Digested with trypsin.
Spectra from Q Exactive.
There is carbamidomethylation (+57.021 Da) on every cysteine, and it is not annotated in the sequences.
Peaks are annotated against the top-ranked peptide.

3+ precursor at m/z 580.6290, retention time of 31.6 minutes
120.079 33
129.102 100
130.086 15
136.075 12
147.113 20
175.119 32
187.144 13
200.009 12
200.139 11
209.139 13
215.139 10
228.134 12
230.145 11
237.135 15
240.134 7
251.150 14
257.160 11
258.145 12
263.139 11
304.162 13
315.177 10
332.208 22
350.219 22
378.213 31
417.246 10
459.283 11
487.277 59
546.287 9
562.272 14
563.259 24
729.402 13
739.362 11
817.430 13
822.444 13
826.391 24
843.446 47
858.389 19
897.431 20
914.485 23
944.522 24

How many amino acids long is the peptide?
15 residues in total.

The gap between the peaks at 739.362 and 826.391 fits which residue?
The gap amounts to 87.029; the matching residue is serine (S) at residue mass 87.032.

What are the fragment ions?
147.113: y_1, 739.362: y_6, 826.391: y_7, 897.431: y_8, 237.135: b_2, 350.219: b_3, 487.277: b_4, 729.402: b_6, 843.446: b_7, 914.485: b_8, 129.102: y_1-H2O, 130.086: y_1-NH3, 257.160: y_2-H2O, 258.145: y_2-NH3, 332.208: b_3-H2O, 209.139: a_2, 459.283: a_4, 251.150: internal LH, 120.079: Imm-F

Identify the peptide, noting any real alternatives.
#1 HVLHLENASSTEFQK 99%

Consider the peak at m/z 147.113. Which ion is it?
The signal at m/z 147.113 is annotated y_1: the last residue (K), charge 1+.

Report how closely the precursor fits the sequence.
We calculate m/z 580.6286, so the error is +0.8 ppm.

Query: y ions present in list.
y1, y6, y7 and y8.

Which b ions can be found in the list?
b2, b3, b4, b6, b7 and b8.